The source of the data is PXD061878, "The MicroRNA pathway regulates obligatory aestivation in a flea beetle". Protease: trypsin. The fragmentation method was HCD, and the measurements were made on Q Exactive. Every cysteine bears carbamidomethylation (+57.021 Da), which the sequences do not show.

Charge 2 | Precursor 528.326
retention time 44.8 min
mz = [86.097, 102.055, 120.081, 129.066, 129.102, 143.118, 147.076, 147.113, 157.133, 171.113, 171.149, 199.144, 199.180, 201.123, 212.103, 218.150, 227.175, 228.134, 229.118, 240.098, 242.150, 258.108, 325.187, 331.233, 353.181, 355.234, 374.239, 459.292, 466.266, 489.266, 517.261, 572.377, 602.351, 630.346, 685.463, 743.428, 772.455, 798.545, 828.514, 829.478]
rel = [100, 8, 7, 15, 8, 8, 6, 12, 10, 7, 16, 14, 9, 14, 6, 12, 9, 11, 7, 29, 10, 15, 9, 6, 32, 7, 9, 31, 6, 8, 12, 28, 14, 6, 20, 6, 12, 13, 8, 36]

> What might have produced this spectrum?
1) EQLLIGAIAK 0.99

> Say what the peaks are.
147.113: y1, 218.150: y2, 331.233: y3, 459.292: y5, 572.377: y6, 685.463: y7, 798.545: y8, 258.108: b2, 129.102: y1-H2O, 201.123: y2-NH3, 240.098: b2-H2O, 353.181: b3-H2O, 466.266: b4-H2O, 102.055: a1, 129.066: internal GA, 143.118: internal IG-CO, 171.113: internal IG, 199.180: internal LL-CO, 227.175: internal LL, 242.150: internal QL, 355.234: internal QLL, 86.097: Imm-L/I